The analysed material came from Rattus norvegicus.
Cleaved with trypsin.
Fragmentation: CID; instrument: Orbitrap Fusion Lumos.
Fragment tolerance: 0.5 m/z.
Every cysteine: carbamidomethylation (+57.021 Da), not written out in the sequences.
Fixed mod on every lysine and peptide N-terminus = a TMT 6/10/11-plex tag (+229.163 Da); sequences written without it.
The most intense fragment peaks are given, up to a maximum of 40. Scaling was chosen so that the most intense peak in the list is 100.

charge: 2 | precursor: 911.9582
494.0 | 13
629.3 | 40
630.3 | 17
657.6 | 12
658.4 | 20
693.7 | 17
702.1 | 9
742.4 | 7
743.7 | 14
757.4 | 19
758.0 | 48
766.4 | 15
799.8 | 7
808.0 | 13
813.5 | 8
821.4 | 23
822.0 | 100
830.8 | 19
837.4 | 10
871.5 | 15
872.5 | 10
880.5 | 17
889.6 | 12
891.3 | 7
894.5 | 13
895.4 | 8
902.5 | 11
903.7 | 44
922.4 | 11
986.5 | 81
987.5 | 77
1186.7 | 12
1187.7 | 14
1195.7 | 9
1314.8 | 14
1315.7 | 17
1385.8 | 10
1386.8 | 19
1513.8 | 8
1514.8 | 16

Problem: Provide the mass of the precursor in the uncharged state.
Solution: The expression (m/z − 1.00728) × 2 evaluates to 1821.902 Da.

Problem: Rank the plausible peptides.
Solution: RQDLEDSLQAQQY - 99%

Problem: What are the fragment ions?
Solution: b6 986.5 | b3 629.3 | b12^2 821.4 | b11^2 757.4 | b3+i 630.3 | b5 871.5 | b9 1314.8 | b6^2 494.0 | b8 1186.7 | b5+i 872.5 | b10 1385.8 | y7 837.4 | b11 1513.8 | b4 742.4